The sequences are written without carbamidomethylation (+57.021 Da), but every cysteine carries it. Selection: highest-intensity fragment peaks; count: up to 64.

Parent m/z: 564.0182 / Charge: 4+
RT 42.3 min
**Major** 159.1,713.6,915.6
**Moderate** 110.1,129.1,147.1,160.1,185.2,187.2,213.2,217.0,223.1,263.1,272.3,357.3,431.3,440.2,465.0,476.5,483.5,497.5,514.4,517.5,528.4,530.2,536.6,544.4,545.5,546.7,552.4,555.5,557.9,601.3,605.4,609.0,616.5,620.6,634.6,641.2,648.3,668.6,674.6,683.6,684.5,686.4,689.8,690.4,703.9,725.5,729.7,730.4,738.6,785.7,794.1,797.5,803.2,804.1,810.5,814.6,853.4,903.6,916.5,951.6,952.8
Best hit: SVM[Oxidation]DTVEQMQHHQAAIAANR
Est. probability: 85%
Other candidates: SVMDTVEQM[Oxidation]QHHQAAIAANR (10%)
PTMs: oxidation on M3; Molecular formula: C91H149N31O32S2; Calculated monoisotopic mass: 2252.0426 Da; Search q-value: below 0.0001; From protein: Uncharacterized protein (TGME49_236950, A0A125YVX5); Residues: 13-32; Protein's organism: Toxoplasma gondii; Neutral mass: 2252.044 Da; Order taken from the database: S1-V2, M3-V6, Q10-H11, A17-R20
Labelled peaks for the leading candidate: 159.1 = a2, 803.2 = y14++, 476.5 = y9++, 431.3 = y4, 951.6 = y9, 674.6 = y12++, 187.2 = b2, 686.4 = y7, 544.4 = y5, 609.0 = y11++, 814.6 = y8, 110.1 = imm(H), 952.8 = y9 isotope, 738.6 = y13++

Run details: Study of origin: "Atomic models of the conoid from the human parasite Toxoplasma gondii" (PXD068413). The sample is from Toxoplasma gondii. The digest was prepared with trypsin. Analysis was carried out on Orbitrap Eclipse. Fragments were measured at unit resolution, so match them within 0.5 m/z.